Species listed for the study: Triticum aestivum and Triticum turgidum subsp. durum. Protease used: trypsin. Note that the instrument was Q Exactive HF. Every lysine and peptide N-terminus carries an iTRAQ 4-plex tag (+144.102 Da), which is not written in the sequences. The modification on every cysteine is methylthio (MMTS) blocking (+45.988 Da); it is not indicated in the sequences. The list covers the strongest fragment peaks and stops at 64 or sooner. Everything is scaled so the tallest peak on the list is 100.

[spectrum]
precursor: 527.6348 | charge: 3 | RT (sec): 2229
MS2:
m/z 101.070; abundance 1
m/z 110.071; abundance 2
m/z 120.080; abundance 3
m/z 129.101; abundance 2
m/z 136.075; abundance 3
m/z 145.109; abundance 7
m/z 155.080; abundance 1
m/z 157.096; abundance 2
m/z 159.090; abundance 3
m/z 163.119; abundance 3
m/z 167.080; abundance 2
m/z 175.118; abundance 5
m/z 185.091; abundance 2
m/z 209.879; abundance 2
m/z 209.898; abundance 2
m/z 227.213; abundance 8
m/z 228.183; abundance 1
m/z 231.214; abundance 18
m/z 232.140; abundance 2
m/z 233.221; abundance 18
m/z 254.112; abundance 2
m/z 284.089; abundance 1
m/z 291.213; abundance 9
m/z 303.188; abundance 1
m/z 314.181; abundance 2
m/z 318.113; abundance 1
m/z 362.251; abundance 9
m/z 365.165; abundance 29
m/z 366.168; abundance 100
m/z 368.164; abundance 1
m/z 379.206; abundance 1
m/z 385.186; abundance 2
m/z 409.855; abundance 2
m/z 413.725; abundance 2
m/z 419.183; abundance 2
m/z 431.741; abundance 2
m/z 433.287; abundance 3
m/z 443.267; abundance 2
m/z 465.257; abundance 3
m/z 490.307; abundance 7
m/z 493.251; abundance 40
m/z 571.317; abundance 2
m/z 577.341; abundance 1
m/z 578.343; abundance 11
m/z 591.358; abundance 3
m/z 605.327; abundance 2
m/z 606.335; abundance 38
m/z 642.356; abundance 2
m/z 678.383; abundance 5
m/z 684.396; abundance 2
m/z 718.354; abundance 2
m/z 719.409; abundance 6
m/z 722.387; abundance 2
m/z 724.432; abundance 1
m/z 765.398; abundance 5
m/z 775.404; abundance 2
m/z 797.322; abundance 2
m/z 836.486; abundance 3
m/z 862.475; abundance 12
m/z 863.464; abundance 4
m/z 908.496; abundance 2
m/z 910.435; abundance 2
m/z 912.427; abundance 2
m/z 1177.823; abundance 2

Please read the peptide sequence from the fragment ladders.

Precursor m/z = 527.6348, charge = 3+, neutral mass = 1579.883 Da.

y series (read from the C-terminus; start 19.018, water plus a proton):
y1 291.213: +272.195 = K(+144.10)
y2 362.251: +71.038 = A
y3 433.287: +71.036 = A
y4 490.307: +57.020 = G
y5 591.358: +101.051 = T
y6 678.383: +87.025 = S
y8 862.475: +184.092 = a mass that would fit P + S
From: last y ion; to: whole peptide (MH+); difference: 718.41 = a stretch that the mass alone does not identify

The b series goes from the N-terminus, and its starting value is a proton (1.007):
b1 232.140: +231.133 = S with the terminal +144.10
b2 379.206: +147.066 = F
b3 493.251: +114.045 = N
b4 606.335: +113.084 = L/I
b5 719.409: +113.074 = L/I

That gives SFNLL(184.092 Da)STGAAK; these steps do not settle the rest. I and L are not distinguished.

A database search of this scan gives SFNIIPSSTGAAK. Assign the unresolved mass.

184.092 = PS (calculated 184.085)
Whole peptide: calculated 1579.881 Da, measured 1579.883.

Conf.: confident
Fragment matches: 120.080 is imm F, 145.109 is tag ion, 232.140 is b1, 291.213 is y1, 362.251 is y2, 379.206 is b2, 431.741 is y8^2+, 433.287 is y3, 465.257 is a3, 490.307 is y4, 493.251 is b3, 578.343 is a4, 591.358 is y5, 606.335 is b4, 678.383 is y6, 719.409 is b5, 862.475 is y8